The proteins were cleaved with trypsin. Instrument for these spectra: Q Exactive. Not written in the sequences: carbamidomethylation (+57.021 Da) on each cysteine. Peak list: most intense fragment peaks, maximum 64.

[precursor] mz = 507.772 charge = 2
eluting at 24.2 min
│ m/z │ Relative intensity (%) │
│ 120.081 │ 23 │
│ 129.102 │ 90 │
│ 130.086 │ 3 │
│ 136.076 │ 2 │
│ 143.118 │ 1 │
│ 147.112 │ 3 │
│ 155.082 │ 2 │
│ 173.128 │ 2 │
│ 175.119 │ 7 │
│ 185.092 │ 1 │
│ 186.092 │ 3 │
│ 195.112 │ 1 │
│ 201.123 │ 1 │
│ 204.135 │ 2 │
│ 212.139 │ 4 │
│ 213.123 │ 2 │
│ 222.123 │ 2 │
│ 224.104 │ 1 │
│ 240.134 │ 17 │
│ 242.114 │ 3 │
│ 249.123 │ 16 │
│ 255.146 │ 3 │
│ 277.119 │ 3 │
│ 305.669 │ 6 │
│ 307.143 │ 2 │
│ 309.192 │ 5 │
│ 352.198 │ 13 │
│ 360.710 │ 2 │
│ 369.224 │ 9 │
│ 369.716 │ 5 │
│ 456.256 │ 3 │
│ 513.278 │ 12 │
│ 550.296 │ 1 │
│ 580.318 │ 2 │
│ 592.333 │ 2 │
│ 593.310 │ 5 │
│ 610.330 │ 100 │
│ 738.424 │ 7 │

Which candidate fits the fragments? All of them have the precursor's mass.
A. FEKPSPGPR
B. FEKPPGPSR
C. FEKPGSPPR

The answer is C. Matched b and y ions per candidate: 7 for A, 7 for B and 9 for C.

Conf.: very high, 99%
Matched peaks: 175.12 = y1; 369.22 = y3; 456.26 = y4; 513.28 = y5; 610.33 = y6; 305.67 = y6++; 738.42 = y7; 369.72 = y7++; 277.12 = b2; 255.15 = y2-NH3; 352.20 = y3-NH3; 593.31 = y6-NH3; 360.71 = y7-H2O++; 249.12 = a2; 155.08 = internal PG; 185.09 = internal SP; 195.11 = internal PP; 224.10 = internal PGS-H2O; 242.11 = internal PGS; 120.08 = F immonium